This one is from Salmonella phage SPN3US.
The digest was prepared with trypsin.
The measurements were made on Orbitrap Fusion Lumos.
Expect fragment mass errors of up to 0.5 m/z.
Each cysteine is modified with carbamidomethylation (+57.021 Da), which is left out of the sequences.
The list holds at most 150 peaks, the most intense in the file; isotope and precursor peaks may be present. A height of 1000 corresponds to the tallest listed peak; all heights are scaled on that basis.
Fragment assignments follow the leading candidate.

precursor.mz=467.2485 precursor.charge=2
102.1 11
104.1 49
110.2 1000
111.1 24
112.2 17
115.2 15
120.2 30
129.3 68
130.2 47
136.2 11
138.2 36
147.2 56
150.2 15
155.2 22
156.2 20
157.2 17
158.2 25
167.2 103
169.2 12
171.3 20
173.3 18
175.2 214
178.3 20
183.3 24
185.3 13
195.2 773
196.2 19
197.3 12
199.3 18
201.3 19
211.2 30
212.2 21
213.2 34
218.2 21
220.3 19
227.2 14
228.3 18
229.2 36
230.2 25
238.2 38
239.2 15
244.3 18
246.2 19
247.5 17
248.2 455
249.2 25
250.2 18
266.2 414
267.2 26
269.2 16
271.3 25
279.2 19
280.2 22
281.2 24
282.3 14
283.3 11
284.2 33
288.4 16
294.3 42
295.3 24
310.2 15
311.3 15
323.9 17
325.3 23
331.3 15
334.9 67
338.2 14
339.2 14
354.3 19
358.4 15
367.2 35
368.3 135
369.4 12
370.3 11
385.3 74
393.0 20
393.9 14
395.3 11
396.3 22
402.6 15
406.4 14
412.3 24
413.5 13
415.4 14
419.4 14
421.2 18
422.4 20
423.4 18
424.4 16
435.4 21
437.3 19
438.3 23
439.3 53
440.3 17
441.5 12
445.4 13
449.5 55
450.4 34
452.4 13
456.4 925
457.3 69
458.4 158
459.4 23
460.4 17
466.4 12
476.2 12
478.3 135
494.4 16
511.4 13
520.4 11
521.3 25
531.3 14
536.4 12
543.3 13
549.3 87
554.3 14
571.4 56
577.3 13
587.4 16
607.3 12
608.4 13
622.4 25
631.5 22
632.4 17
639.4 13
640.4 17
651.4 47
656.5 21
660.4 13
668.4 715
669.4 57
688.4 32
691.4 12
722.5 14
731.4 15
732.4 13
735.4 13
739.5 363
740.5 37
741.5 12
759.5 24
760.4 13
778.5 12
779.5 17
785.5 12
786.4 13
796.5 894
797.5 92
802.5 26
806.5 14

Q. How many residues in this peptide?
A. Residue count: 9.

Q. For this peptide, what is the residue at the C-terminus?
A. It is arginine (R).

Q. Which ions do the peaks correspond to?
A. 175.2 = y1 | 385.3 = y3 | 456.4 = y4 | 571.4 = y5 | 668.4 = y6 | 739.5 = y7 | 796.5 = y8 | 195.2 = b2 | 266.2 = b3 | 478.3 = b5 | 549.3 = b6 | 759.5 = b8 | 158.2 = y1-NH3 | 271.3 = y2-NH3 | 368.3 = y3-NH3 | 439.3 = y4-NH3 | 651.4 = y6-NH3 | 248.2 = b3-H2O | 167.2 = a2 | 238.2 = a3 | 521.3 = a6 | 458.4 = precursor-H2O²⁺ | 369.4 = y3-NH3 13C | 440.3 = y4-NH3 13C | 457.3 = y4 13C | 669.4 = y6 13C | 740.5 = y7 13C | 760.4 = b8 13C | 797.5 = y8 13C

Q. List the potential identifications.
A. HGAPDAPLR
Assignment confidence: confident, 99%

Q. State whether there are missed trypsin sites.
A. No missed cleavages.

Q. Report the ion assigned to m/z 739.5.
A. The ion y7 accounts for m/z 739.5: the last 7 residues (APDAPLR), charge 1+.

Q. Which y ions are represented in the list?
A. y1, y3, y4, y5, y6, y7 and y8.